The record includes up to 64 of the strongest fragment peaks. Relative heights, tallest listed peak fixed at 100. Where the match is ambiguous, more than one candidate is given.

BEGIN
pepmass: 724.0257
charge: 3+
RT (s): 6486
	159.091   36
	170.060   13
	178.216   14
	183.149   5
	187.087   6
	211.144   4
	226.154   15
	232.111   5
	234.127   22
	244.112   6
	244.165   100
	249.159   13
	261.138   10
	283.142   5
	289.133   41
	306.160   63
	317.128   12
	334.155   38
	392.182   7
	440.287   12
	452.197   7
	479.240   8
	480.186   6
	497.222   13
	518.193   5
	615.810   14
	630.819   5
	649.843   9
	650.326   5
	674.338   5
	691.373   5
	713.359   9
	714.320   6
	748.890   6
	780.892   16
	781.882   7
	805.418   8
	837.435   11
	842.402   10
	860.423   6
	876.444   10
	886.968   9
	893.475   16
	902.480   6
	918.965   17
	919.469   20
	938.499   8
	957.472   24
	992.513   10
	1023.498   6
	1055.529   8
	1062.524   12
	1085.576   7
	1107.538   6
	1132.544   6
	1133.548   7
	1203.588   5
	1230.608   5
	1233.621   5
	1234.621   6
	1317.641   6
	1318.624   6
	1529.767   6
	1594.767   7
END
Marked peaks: 244.165 [y2], 440.287 [y4], 860.423 [y8], 957.472 [y9], 479.240 [y9^2+], 1085.576 [y10], 649.843 [y13^2+], 780.892 [y15^2+], 837.435 [y16^2+], 918.965 [y17^2+], 334.155 [b2], 497.222 [b3], 226.154 [y2-18], 842.402 [y8-18], 893.475 [y9-64], 748.890 [y15-64^2+], 886.968 [y17-64^2+], 306.160 [a2], 392.182 [YID internal], 518.193 [PM[Oxidation]GSE internal], 159.091 [immonium W], 919.469 [y17^2+ isotope]
Candidate: WFYIDFGGVKPM[Oxidation]GSEPVPK
Confidence: 99%
PTMs: oxidation on M12
Formula: C104H148N22O27S
Theoretical neutral mass: 2169.0605 Da
Precursor mass error: -2.4 ppm
Matched intensity: 55%
Backbone bonds with an ion: 9 of 18
Protein: Electrogenic aspartate/glutamate antiporter SLC25A13, mitochondrial (SLC25A13, Q9UJS0)
Taxon: Homo sapiens
Measured neutral mass: 2169.055 Da
Residues whose order the peaks leave open: W1-F2, D5-F6, G7-V9, M12-E15, P16-V17, P18-K19

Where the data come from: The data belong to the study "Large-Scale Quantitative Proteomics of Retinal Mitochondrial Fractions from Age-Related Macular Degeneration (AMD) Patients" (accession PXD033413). Organism(s): Homo sapiens. The digesting enzyme was trypsin. Which instrument? Orbitrap Fusion Lumos.